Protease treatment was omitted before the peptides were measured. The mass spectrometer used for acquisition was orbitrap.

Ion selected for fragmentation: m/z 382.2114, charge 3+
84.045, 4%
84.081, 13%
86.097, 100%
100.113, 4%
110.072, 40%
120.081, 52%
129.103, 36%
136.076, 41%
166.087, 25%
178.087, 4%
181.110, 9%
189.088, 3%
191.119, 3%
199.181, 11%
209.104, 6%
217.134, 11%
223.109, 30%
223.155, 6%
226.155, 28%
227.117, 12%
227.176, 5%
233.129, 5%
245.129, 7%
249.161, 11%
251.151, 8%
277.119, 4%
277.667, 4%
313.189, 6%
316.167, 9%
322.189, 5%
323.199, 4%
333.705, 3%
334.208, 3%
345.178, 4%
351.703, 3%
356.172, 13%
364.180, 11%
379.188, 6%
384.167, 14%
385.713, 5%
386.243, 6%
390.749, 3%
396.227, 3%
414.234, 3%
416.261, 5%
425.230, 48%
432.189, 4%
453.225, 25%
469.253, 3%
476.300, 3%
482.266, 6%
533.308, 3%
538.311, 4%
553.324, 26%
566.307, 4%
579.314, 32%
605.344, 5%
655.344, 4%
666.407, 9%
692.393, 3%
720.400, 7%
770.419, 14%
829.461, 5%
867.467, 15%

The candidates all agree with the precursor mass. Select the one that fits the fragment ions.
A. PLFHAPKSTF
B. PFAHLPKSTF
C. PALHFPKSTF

B

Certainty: very high
Ions assigned:
166.087	y1
482.266	y4
579.314	y5
692.393	y6
829.461	y7
245.129	b2
316.167	b3
453.225	b4
227.117	b4^2
566.307	b5
396.227	b7^2
217.134	a2
425.230	a4
538.311	a5
181.110	internal AH-CO
189.088	internal ST
209.104	internal AH
223.155	internal HL-CO
226.155	internal PK
251.151	internal HL
313.189	internal PKS
322.189	internal AHL
356.172	internal FAH
414.234	internal PKST
469.253	internal FAHL
476.300	internal HLPK
84.081	immonium K-NH3
86.097	immonium L/I
110.072	immonium H
120.081	immonium F